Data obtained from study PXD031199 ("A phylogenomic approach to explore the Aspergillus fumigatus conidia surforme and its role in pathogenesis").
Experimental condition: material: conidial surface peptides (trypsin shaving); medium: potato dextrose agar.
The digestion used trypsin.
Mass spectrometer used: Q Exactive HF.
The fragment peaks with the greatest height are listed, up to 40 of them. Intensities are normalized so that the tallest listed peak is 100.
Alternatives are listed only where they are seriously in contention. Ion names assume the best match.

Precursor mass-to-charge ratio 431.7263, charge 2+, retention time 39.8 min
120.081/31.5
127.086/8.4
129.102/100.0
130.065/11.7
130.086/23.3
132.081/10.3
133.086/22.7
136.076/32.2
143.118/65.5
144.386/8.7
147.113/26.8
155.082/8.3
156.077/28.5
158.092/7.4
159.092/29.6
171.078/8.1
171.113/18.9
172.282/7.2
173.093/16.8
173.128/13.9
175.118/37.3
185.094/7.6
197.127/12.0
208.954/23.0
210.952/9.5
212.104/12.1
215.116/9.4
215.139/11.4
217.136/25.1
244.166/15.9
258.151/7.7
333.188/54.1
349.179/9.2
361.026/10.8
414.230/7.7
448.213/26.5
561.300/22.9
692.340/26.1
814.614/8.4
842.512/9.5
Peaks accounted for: 143.118 -> a(2); 158.092 -> y(1)-17; 171.113 -> b(2); 175.118 -> y(1); 215.116 -> y(2)-17; 333.188 -> y(3); 448.213 -> y(4); 561.300 -> y(5); 692.340 -> y(6)
Possible identities:
1. GIMIDTGR, probability 75%
2. GIMLDTGR, probability 25%
The I/L forms fit the peaks equally well.